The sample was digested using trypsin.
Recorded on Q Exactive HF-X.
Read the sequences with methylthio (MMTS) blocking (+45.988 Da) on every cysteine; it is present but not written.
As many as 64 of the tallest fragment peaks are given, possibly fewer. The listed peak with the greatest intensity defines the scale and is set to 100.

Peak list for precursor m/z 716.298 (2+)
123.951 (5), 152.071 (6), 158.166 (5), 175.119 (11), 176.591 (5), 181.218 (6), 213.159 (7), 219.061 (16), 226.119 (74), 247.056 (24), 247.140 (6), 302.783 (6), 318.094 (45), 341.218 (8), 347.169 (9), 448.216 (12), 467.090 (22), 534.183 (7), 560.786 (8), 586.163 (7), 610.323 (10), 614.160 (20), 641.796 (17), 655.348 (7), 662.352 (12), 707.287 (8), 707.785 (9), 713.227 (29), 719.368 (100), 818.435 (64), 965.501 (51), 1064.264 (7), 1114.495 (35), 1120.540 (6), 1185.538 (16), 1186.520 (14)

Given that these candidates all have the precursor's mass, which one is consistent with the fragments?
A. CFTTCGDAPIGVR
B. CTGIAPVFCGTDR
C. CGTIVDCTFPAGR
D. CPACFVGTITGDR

D

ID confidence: confident
Assigned peaks: 719.368 y7, 818.435 y8, 965.501 y9, 318.094 b3, 1114.495 y10, 713.227 b6, 247.056 b2, 467.090 b4, 614.160 b5, 641.796 y12²⁺, 1185.538 y11, 219.061 a2, 662.352 y6, 448.216 y4, 175.119 y1, 347.169 y3, 707.785 parent-NH3²⁺, 707.287 parent-H2O²⁺, 586.163 a5